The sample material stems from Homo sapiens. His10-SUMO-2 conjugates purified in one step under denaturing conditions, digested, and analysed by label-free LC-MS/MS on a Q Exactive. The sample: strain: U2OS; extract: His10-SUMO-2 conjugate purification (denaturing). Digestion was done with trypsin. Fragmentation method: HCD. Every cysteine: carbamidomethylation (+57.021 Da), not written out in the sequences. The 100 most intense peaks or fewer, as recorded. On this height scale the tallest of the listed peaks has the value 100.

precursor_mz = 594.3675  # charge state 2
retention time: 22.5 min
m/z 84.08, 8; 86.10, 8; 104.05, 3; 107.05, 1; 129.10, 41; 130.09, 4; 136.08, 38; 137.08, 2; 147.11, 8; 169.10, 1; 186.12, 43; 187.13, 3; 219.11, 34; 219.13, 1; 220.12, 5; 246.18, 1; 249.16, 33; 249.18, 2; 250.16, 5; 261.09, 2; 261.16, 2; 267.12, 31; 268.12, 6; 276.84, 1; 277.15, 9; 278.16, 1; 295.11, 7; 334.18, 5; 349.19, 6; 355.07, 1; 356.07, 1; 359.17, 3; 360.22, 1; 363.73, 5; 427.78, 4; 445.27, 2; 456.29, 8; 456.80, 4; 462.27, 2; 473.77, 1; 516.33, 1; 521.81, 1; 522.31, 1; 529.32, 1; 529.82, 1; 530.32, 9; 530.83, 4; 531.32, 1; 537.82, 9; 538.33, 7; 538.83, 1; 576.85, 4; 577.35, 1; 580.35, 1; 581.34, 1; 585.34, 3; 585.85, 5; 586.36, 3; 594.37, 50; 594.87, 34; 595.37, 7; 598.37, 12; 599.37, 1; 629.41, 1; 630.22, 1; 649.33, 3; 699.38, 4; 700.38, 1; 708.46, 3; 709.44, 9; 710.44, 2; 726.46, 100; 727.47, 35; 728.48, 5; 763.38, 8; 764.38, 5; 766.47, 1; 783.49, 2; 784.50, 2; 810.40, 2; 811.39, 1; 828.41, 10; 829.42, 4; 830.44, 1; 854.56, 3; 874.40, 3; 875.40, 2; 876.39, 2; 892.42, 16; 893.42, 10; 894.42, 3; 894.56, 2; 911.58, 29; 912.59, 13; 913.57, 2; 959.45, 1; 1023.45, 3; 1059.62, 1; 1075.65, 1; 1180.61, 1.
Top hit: LYGKPIRVNK
Probability: 99%
Modifications: none
Molecular formula: C55H94N16O13
Calculated mass: 1186.7186 Da
Mass error: +1.5 ppm
Intensity explained: 69%
Species: Homo sapiens
Explained peaks:
y6: 726.46
parent^2: 594.37
internal-GK: 186.12
y1-H2O: 129.10
immonium Y: 136.08
y6 iso1: 727.47
parent^2 iso1: 594.87
a2: 249.16
y8: 911.58
y8 iso1: 912.59
y6-NH3: 709.44
y9^2: 537.82
b2: 277.15
immonium L/I: 86.10
immonium K-NH3: 84.08
y8^2: 456.29
y1: 147.11
parent^2 iso2: 595.37
y9^2 iso1: 538.33
internal-YGK: 349.19
parent-NH3^2: 585.85
a2 iso1: 250.16
y6^2: 363.73
b3: 334.18
y8^2 iso1: 456.80
y7^2: 427.78
y1-NH3: 130.09
internal-GK iso1: 187.13
parent-NH3^2 iso1: 586.36
y7: 854.56
y6-NH3 iso1: 710.44
b4: 462.27
y2: 261.16
y8-NH3: 894.56
immonium Y iso1: 137.08
y4: 516.33
y3: 360.22
y5: 629.41
b2 iso1: 278.16
y9^2 iso2: 538.83